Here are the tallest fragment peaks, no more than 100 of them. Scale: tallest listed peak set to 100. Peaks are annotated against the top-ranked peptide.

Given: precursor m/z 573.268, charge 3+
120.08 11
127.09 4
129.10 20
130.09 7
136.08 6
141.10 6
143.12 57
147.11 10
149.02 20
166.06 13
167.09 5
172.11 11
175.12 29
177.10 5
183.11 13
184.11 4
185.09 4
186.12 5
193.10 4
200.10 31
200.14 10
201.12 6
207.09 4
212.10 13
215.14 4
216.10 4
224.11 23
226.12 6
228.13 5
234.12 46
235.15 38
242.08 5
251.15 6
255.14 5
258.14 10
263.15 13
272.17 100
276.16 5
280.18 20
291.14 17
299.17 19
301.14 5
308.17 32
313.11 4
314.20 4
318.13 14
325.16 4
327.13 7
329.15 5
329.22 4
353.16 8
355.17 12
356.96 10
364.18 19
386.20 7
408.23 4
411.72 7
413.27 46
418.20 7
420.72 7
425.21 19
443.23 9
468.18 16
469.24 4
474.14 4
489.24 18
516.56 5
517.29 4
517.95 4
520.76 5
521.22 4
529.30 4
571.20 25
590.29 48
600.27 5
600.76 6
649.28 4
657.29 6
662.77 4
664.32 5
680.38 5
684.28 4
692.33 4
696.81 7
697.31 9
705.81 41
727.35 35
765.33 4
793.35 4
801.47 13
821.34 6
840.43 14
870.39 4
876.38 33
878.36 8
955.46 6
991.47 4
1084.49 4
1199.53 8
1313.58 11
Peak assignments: a(1)+ (143.12) | y(1)+ (175.12) | a(2)+ (280.18) | b(2)+ (308.17) | int. PND (327.13) | y(6)-H2O++ (355.17) | y(6)++ (364.18) | y(7)-H2O++ (411.72) | y(3)+ (418.20) | y(7)++ (420.72) | int. NDED (474.14) | y(4)+ (489.24) | y(13)+++ (516.56) | int. PNDED (571.20) | y(5)+ (590.29) | y(10)++ (600.27) | y(10)++ iso1 (600.76) | y(11)++ (657.29) | int. PNDEDI (684.28) | y(12)-H2O++ (696.81) | y(12)-NH3++ (697.31) | y(12)++ (705.81) | y(6)+ (727.35) | y(7)+ (840.43) | b(7)+ (878.36) | y(8)+ (955.46) | y(9)+ (1084.49) | y(10)+ (1199.53) | y(11)+ (1313.58)
Peptide candidates:
  [+57.0215]-LHPNDEDIHTANER (45%)
  LH[+57.0215]PNDEDIHTANER (25%)
Positional isomers that this scan does not fully resolve.
Neutral mass: 1716.782 Da

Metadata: Runs compare knockout and wild-type samples across two acquisition batches. The later batch pairs liver and lung samples from individual knockout and wild-type animals; the earlier batch splits samples into H and L groups. Recorded for this sample: material: liver. The protein sample was treated with trypsin for digestion. Fragmentation mode: HCD.